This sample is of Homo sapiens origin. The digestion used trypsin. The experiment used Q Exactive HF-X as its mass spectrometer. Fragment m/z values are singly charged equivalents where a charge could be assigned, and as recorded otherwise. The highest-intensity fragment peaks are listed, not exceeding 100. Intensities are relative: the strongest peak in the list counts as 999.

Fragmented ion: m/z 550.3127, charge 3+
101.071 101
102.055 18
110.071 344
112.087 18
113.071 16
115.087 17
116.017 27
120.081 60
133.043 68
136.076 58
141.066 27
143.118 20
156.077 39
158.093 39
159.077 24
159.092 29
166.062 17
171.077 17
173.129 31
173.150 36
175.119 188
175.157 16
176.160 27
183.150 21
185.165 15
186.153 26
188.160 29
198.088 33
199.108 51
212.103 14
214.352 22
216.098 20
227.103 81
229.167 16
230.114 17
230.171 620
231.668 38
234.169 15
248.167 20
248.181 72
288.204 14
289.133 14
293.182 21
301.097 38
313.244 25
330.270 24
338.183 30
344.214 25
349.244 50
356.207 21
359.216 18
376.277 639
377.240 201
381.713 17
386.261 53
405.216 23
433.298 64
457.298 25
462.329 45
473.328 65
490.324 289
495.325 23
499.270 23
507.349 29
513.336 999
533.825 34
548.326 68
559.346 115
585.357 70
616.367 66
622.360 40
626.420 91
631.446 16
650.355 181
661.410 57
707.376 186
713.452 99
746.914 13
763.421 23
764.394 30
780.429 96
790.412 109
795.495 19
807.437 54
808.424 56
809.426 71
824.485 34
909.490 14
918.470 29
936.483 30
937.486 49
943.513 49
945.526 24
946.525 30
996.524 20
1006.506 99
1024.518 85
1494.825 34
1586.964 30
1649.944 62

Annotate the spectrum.
101.071	immonium Q
110.071	immonium H
120.081	immonium F
133.043	immonium C(cam)
141.066	GT-H2O internal
159.077	GT internal
198.088	QS-H2O internal
212.103	TQ-H2O internal
216.098	QS internal
230.114	TQ internal
230.171	cleaved tag
338.183	SIH internal
349.244	a1+
376.277	y1+
377.240	b1+
462.329	a2+
490.324	b2+
495.325	y2-H2O+
513.336	y2+
622.360	a3+
626.420	y3+
650.355	b3+
707.376	b4+
713.452	y4+
780.429	a5+
790.412	b5-H2O+
808.424	b5+
824.485	y5-NH3+
918.470	b6-H2O+
936.483	b6+

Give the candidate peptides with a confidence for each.
[TMT6plex]-FIC[Carbamidomethyl]GTQSIHK[TMT6plex], 99%

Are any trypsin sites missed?
None.

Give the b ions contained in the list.
b1, b2, b3, b4, b5 and b6.

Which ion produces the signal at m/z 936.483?
That's b6+ at m/z 936.483, in other words the first 6 residues (FICGTQ), charge 1+.